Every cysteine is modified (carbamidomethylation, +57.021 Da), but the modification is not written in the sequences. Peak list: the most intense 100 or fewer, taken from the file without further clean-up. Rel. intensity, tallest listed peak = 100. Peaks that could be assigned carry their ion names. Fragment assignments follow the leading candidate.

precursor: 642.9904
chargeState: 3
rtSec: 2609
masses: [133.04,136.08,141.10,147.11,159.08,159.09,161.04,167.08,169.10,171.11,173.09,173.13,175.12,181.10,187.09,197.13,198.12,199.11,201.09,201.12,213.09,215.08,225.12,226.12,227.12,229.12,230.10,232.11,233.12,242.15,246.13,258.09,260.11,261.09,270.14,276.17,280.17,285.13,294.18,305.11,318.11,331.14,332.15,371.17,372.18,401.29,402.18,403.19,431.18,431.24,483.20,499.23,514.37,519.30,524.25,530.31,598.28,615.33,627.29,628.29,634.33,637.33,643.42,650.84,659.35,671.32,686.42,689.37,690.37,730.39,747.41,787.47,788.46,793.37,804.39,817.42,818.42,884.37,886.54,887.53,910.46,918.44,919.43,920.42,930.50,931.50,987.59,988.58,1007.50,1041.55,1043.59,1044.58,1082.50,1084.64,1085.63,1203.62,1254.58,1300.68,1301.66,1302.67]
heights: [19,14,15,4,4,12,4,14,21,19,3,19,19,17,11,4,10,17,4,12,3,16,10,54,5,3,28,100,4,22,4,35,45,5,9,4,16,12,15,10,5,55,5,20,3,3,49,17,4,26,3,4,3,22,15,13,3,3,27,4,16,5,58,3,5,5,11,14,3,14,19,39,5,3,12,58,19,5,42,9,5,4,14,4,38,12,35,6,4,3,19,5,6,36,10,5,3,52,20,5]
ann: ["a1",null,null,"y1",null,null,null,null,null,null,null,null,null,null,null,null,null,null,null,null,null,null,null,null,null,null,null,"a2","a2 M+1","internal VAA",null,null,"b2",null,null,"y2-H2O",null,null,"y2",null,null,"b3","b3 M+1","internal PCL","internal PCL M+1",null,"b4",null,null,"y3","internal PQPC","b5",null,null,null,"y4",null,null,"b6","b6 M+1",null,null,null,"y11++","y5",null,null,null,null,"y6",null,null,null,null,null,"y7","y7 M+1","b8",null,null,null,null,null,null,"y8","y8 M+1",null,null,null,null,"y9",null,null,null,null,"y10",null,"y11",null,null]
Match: CVAAPQPCLISAEVHFK (99%)
Theoretical neutral mass: 1925.9492 Da
Intensity explained: 42%
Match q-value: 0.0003
Protein's organism: Sordaria macrospora
Precursor neutral mass: 1925.949 Da
Residues whose order the peaks leave open: C1-V2

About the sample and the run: The sample under study is from Sordaria macrospora. The study compares the proteomes of wild-type Sordaria macrospora sexual spores (ascospores) and vegetative mycelium to understand spore stress resistance. Three biological replicates per stage were analysed by label-free quantitative LC-MS after gel fractionation of each sample. Mycelium (liquid SWG, 4 days) or ascospores (solid SWG, 9-12 days) ground in liquid nitrogen, lysed; 12% SDS-PAGE lanes cut into 6 slices, in-gel digestion, C18 STAGE tips; nanoLC C18 on Q Exactive HF, data-dependent top-10 HCD. enzyme=trypsin. These are HCD spectra acquired on Q Exactive HF.